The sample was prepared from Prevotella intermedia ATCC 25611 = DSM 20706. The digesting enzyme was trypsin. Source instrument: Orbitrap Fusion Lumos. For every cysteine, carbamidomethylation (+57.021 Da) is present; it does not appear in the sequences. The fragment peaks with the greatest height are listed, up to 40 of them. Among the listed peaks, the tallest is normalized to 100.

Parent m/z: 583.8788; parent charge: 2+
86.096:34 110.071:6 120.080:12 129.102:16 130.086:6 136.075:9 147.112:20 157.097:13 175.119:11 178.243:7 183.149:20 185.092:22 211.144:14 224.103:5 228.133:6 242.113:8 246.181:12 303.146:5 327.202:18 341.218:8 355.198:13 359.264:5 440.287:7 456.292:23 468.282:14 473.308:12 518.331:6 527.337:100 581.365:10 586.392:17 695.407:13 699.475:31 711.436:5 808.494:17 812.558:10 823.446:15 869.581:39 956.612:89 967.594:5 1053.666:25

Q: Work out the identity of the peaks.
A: 147.11 -> y1 +K, 246.18 -> y2 +V, 359.26 -> y3 +I, 473.31 -> y4 +N, 586.39 -> y5 +L, 699.48 -> y6 +L, 812.56 -> y7 +L, 869.58 -> y8 +G, 956.61 -> y9 +S, 1053.67 -> y10 +P, 527.34 -> y10 2+, 211.14 -> b2 +IP, 355.20 -> b4 +SG, 468.28 -> b5 +L, 581.37 -> b6 +L, 808.49 -> b8 +LN, 129.10 -> y1-H2O, 130.09 -> y1-NH3, 518.33 -> y10-H2O 2+, 183.15 -> a2, 327.20 -> a4, 440.29 -> a5, 157.10 -> internal PS-CO, 185.09 -> internal PS, 224.10 -> internal PSG-H2O, 228.13 -> internal LN, 242.11 -> internal PSG, 341.22 -> internal LLN, 86.10 -> imm(L/I)

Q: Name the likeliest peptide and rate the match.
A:
1. IPSGLLLNIVK | 0.99

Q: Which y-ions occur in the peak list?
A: y1, y2, y3, y4, y5, y6, y7, y8, y9 and y10.

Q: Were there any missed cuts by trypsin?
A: No.

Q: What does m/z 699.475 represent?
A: mz=699.475; ion=y6; description=the last 6 residues (LLNIVK), charge 1+

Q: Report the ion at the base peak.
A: m/z 527.337 represents y10 2+, namely the last 10 residues (PSGLLLNIVK), charge 2+.